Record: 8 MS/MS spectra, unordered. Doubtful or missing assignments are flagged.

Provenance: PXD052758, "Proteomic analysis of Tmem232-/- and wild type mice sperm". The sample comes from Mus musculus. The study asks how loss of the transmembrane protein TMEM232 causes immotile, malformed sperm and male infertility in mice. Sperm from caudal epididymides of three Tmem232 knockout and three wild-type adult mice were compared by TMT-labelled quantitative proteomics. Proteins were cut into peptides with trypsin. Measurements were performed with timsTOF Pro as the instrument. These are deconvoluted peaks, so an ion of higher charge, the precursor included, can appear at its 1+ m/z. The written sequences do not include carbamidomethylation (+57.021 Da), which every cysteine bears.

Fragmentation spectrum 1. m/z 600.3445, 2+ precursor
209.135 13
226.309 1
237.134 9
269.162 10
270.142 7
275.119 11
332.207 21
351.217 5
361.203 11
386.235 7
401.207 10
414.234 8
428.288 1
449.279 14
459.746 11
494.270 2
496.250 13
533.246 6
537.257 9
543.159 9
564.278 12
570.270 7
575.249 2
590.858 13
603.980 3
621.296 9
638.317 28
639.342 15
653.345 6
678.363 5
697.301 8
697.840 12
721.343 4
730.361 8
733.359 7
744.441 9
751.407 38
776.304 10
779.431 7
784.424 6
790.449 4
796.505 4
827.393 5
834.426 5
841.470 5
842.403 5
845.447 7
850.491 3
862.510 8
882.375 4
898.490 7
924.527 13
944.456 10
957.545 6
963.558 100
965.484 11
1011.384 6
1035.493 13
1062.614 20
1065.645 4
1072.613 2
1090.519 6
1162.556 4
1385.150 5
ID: not identified

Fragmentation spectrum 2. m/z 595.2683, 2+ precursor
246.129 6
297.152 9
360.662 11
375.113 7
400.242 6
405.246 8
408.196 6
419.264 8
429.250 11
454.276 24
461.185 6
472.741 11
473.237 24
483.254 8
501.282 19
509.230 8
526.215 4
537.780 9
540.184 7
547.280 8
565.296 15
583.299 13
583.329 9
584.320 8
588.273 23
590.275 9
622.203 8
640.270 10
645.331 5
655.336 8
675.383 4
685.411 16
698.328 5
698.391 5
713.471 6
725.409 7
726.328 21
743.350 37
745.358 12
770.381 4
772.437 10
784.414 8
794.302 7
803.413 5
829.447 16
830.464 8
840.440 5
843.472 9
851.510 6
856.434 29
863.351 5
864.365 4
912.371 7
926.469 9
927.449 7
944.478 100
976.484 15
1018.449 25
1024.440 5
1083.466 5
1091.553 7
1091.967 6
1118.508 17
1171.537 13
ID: none found

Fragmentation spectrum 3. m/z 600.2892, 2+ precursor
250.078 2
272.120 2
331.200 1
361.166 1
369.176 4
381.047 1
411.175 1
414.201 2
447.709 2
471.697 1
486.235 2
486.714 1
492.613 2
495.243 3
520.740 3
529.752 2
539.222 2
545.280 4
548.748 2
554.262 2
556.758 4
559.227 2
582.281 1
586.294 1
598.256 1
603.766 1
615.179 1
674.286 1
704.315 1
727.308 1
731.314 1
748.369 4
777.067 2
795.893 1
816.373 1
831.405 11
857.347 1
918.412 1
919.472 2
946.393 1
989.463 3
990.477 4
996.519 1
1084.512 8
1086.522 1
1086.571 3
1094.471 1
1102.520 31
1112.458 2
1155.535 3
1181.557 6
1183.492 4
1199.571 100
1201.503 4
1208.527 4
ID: unassigned

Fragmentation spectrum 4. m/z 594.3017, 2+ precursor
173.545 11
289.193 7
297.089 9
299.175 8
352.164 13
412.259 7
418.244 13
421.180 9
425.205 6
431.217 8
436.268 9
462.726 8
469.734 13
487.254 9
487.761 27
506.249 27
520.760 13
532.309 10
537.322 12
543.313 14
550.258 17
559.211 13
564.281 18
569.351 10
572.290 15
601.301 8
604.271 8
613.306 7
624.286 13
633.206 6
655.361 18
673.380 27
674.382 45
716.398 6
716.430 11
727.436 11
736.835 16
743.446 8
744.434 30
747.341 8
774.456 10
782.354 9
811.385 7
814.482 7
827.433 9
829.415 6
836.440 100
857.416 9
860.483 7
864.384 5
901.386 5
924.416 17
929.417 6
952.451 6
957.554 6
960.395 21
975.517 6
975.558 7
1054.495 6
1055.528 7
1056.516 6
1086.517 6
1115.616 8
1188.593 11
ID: no peptide assigned

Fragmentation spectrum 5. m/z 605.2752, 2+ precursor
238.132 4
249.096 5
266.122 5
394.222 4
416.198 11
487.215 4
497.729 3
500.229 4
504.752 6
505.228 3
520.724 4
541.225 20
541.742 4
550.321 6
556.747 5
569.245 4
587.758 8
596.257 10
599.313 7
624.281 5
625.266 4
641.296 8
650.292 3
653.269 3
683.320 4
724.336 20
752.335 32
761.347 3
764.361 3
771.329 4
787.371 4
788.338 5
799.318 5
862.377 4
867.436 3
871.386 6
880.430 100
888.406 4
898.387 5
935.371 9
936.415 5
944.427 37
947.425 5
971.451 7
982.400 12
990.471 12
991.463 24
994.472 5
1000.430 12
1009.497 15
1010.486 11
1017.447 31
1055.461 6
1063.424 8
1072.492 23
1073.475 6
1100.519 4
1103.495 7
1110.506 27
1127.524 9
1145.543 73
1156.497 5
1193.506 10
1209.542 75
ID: none found

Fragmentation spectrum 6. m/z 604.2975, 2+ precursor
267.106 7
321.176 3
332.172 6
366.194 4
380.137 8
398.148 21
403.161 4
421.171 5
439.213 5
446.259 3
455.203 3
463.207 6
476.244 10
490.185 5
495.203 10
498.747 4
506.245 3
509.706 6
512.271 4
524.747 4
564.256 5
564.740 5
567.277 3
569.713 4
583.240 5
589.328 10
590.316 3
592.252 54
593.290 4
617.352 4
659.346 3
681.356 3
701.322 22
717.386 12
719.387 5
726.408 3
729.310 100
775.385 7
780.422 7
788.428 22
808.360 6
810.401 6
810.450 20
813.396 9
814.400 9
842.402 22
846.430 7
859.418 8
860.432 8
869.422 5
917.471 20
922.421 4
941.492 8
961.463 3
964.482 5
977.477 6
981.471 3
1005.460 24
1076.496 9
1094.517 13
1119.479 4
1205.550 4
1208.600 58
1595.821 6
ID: none found

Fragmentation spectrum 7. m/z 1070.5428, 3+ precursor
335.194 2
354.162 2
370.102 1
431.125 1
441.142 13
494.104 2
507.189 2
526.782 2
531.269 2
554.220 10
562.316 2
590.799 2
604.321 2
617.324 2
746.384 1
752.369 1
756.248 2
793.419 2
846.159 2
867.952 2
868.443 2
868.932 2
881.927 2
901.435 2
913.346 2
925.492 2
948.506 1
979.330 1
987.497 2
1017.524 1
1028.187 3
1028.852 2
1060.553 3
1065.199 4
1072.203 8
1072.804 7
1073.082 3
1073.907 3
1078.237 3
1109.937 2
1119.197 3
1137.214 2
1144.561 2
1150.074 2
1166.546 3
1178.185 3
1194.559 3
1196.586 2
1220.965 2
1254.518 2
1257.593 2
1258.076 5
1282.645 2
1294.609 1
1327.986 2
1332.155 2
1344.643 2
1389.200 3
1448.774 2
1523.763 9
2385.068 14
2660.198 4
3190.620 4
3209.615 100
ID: GAPAHPGLAELGHMLAQTLQDLENQGINTGR
Est. probability: 60%
Matched peaks: 3209.615 prec+; 1523.763 b16+; 867.952 b18-H2O++; 868.443 b18-NH3++; 901.435 b10+; 1344.643 y12+; 531.269 b6+

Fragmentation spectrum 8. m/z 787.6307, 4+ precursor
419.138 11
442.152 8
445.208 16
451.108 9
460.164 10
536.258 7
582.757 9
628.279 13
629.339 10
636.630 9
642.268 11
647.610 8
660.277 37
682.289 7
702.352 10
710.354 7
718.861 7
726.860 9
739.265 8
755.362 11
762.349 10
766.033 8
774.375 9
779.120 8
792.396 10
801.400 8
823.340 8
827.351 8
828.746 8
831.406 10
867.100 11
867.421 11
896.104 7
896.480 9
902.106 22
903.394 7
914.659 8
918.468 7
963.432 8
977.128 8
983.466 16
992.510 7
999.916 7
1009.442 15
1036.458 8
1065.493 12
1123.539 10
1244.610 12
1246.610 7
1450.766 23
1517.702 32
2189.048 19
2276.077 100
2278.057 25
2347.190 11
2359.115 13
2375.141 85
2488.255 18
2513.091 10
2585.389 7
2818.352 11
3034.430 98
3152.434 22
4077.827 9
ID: ISEDSQIVSFDDHSHPIQDTCTYILVK
Est. probability: 90%
Theoretical neutral mass: 3146.4866 Da
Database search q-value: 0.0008
Matched peaks: 2276.077 y19+; 3034.430 y26+; 2375.141 y20+; 660.277 b6+; 1517.702 y26++; 1450.766 y12+; 2189.048 y18+; 2488.255 y21+; 1244.610 y21++; 755.362 b7-H2O+; 642.268 b6-H2O+; 2818.352 y24+; 792.396 y20+++; 2513.091 b22+; 896.480 y7+; 636.630 b17+++